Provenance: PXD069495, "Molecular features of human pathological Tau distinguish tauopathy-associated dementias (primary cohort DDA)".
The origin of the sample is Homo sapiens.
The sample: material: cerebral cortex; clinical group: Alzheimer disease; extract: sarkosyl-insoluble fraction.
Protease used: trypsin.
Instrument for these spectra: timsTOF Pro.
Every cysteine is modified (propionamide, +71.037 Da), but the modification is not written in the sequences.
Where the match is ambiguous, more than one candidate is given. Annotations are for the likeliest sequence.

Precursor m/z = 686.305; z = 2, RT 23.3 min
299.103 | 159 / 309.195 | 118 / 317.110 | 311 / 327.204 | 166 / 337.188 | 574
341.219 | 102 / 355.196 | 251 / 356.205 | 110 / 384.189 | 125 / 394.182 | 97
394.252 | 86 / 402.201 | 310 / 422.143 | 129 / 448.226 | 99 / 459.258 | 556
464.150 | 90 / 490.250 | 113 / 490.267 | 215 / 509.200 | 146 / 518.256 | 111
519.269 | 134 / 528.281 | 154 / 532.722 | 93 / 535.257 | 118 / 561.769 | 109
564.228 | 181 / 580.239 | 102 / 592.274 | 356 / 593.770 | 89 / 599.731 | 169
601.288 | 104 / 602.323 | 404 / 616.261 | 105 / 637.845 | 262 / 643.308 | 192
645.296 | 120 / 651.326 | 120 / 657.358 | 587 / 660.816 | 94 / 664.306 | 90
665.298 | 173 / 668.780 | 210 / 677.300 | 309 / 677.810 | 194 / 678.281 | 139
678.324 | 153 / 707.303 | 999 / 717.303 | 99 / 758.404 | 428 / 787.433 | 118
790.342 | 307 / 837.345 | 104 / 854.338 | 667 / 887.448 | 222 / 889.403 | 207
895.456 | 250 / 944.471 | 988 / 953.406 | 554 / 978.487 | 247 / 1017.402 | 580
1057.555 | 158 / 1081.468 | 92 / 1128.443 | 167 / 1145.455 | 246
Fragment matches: 448.226 = y4; 535.257 = y5 +S; 592.274 = y6 +G; 707.303 = y7 +D; 665.298 = b5; 837.345 = b7 +DG; 1128.443 = b10 +SGM(ox); 327.204 = y3-CH4SO; 528.281 = y6-CH4SO; 643.308 = y7-CH4SO; 677.300 = p-H2O++
Peptide call: (fo)-LTQYMDGSGM(ox)PK (25%)